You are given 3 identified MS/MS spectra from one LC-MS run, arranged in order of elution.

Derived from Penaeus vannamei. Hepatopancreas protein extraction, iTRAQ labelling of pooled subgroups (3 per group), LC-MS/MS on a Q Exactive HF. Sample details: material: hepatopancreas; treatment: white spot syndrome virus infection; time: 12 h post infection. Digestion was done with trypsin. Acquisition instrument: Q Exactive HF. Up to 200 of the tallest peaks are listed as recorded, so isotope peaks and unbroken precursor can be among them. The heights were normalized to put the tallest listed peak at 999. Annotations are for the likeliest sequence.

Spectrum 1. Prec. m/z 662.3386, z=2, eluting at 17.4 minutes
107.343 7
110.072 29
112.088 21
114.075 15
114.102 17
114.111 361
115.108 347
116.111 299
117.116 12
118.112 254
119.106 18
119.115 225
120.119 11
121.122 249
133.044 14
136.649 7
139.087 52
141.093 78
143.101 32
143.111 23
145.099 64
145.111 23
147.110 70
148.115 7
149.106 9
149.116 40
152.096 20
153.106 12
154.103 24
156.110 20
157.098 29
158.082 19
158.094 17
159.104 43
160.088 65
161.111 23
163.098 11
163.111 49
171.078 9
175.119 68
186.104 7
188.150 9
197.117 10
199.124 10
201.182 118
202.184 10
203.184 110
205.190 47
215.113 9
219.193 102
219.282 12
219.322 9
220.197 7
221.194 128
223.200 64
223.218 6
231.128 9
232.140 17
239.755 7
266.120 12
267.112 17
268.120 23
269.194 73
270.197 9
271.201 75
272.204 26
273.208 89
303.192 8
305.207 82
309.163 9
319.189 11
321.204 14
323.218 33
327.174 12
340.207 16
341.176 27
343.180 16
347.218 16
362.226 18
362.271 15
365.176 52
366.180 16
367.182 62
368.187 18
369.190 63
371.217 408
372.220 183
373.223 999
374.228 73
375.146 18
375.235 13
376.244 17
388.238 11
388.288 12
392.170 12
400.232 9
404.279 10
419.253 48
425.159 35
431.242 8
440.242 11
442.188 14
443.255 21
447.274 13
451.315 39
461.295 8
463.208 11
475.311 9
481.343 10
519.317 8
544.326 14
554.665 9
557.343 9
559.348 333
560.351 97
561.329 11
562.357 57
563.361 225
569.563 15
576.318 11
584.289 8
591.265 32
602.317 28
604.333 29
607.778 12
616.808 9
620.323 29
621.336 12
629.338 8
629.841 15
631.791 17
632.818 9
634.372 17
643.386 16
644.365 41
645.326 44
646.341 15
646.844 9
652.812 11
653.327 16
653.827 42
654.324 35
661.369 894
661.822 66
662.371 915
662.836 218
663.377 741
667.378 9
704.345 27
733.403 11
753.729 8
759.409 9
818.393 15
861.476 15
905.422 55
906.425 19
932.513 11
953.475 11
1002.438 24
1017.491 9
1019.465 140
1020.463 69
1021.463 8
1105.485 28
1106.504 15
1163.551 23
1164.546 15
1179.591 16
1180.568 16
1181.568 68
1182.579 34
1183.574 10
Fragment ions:
175.119 y1
232.140 y2
392.170 y3
463.208 y4
591.265 y6
704.345 y7
818.393 y8
905.422 y9
419.253 b1
620.323 b3
733.403 b4
861.476 b6
932.513 b7
158.094 y1-NH3
215.113 y2-NH3
375.146 y3-NH3
602.317 b3-H2O
653.327 parent-H2O(2+)
653.827 parent-NH3(2+)
112.088 R-NH3 immonium
133.044 C(cam) immonium
114.102 tag reporter
114.111 tag reporter
115.108 tag reporter
116.111 tag reporter
117.116 tag reporter
118.112 tag reporter
119.106 tag reporter
119.115 tag reporter
120.119 tag reporter
121.122 tag reporter
654.324 parent-NH3(2+) 13C
906.425 y9 13C
Interpretation: [+304.2054]-NSNLGAAC[+57.0215]GR
Est. probability: 90%
Other contenders: none in contention
Cleavages seen: 8 of 9

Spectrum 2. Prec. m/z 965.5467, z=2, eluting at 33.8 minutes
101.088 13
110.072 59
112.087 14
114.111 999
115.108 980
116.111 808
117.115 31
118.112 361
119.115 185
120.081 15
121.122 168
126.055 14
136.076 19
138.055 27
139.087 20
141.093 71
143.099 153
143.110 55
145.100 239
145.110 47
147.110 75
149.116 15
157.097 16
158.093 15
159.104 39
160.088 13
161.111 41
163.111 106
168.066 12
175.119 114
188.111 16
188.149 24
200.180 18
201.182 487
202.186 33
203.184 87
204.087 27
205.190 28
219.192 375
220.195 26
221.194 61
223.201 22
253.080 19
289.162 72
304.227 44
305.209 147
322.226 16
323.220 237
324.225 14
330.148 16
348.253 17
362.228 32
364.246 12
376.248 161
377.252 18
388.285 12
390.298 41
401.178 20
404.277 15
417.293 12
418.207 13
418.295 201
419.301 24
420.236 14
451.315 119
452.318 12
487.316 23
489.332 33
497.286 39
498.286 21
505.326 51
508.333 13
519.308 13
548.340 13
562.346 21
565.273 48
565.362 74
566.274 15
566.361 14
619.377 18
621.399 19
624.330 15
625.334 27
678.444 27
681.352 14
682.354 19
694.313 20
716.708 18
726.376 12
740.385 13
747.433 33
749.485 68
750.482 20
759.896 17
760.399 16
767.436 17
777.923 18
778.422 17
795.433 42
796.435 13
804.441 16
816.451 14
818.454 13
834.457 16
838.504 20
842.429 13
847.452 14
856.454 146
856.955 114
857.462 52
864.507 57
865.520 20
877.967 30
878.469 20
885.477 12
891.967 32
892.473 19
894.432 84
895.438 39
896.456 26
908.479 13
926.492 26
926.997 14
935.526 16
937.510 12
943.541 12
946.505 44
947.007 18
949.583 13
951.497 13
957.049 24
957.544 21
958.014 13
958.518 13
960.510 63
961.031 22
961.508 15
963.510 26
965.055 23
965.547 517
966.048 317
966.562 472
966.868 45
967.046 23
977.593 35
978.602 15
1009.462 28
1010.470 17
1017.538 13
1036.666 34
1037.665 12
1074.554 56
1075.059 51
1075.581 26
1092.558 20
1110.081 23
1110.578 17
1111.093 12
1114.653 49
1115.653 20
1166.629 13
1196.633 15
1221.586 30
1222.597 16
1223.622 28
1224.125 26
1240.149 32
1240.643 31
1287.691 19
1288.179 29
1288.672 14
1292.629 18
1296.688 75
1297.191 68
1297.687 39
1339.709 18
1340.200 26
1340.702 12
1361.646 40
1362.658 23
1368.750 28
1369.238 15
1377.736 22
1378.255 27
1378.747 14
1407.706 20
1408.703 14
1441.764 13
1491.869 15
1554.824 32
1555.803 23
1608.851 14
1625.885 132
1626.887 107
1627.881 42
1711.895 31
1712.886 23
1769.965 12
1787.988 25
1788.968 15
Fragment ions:
175.119 y1
418.207 y3
565.273 y4
694.313 y5
894.432 y7
1009.462 y8
1441.764 y9
1554.824 y10
777.923 y10(2+)
376.248 b1
489.332 b2
1036.666 b4
158.093 y1-NH3
401.178 y3-NH3
348.253 a1
965.547 parent(2+)
112.087 R-NH3 immonium
114.111 tag reporter
115.108 tag reporter
116.111 tag reporter
117.115 tag reporter
118.112 tag reporter
119.115 tag reporter
121.122 tag reporter
377.252 b1 13C
566.274 y4 13C
778.422 y10(2+) 13C
895.438 y7 13C
966.048 parent(2+) 13C
1010.470 y8 13C
1037.665 b4 13C
Interpretation: [+304.2054]-ALK[+304.2054]DTVEFNER
Est. probability: 90%
Other contenders: none in contention
Cleavages seen: 8 of 10

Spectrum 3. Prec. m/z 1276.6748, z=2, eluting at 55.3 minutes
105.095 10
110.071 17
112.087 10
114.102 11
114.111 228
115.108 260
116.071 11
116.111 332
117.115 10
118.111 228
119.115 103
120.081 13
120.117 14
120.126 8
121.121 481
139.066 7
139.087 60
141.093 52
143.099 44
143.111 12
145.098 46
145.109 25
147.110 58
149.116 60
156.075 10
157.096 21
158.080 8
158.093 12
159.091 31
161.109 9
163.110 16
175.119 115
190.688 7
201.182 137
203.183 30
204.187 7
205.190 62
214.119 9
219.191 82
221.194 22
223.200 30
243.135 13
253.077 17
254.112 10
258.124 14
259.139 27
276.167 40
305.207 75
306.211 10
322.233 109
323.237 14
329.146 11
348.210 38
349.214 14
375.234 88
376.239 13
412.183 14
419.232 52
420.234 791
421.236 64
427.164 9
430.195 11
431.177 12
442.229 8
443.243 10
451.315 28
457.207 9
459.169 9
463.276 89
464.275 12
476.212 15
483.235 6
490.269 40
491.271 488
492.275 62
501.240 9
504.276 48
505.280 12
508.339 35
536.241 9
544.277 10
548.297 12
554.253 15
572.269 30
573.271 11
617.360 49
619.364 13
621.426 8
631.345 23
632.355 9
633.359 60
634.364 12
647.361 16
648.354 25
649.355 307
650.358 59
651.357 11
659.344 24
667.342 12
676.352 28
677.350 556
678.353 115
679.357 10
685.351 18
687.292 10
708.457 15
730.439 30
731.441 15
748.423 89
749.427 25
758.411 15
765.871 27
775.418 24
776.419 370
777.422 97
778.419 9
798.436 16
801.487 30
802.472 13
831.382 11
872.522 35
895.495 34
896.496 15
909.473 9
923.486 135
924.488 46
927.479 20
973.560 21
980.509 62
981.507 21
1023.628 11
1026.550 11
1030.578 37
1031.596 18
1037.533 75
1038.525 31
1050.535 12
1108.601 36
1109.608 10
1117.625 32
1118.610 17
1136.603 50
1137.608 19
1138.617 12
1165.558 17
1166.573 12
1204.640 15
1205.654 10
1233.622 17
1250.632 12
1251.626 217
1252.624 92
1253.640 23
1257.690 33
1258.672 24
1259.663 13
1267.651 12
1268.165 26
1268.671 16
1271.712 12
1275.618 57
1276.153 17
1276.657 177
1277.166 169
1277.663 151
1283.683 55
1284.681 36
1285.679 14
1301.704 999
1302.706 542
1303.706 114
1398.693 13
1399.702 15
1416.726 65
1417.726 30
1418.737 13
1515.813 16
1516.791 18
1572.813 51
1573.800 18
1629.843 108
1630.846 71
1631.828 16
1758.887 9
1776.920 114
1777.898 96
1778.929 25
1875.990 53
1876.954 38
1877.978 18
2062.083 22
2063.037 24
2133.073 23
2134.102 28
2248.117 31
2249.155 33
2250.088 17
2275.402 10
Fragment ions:
175.119 y1
276.167 y2
375.234 y3
504.276 y4
617.360 y5
730.439 y6
801.487 y7
872.522 y8
973.560 y9
1030.578 y10
1117.625 y11
1204.640 y12
1301.704 y13
1416.726 y14
1515.813 y15
758.411 y15(2+)
1572.813 y16
1629.843 y17
1776.920 y18
1875.990 y19
2062.083 y20
2133.073 y21
420.234 b1
491.271 b2
677.350 b3
776.419 b4
923.486 b5
980.509 b6
1037.533 b7
1136.603 b8
1251.626 b9
158.093 y1-NH3
259.139 y2-NH3
1283.683 y13-H2O
1398.693 y14-H2O
1399.702 y14-NH3
1758.887 y18-H2O
659.344 b3-H2O
1118.610 b8-H2O
1233.622 b9-H2O
463.276 a2
649.355 a3
748.423 a4
895.495 a5
1108.601 a8
1267.651 parent-H2O(2+)
1268.165 parent-NH3(2+)
1276.657 parent(2+)
157.096 internal GV
214.119 internal GGV
243.135 internal LE
258.124 internal AW
329.146 internal GGVD
430.195 internal PSSGT
112.087 R-NH3 immonium
159.091 W immonium
114.102 tag reporter
114.111 tag reporter
115.108 tag reporter
116.111 tag reporter
117.115 tag reporter
118.111 tag reporter
119.115 tag reporter
120.117 tag reporter
121.121 tag reporter
376.239 y3 13C
421.236 b1 13C
464.275 a2 13C
492.275 b2 13C
505.280 y4 13C
650.358 a3 13C
651.357 a3 13C2
678.353 b3 13C
679.357 b3 13C2
731.441 y6 13C
749.427 a4 13C
777.422 b4 13C
778.419 b4 13C2
896.496 a5 13C
924.488 b5 13C
981.507 b6 13C
1109.608 a8 13C
1137.608 b8 13C
1138.617 b8 13C2
1252.624 b9 13C
1268.671 parent-NH3(2+) 13C
1277.166 parent(2+) 13C
1277.663 parent(2+) 13C2
1284.681 y13-H2O 13C
1285.679 y13-H2O 13C2
1302.706 y13 13C
1303.706 y13 13C2
1417.726 y14 13C
1418.737 y14 13C2
1630.846 y17 13C
Interpretation: [+304.2054]-DAWVFGGVDPSSGTAALLEVTR
Est. probability: 99%
Other contenders: none in contention
Cleavages seen: 21 of 21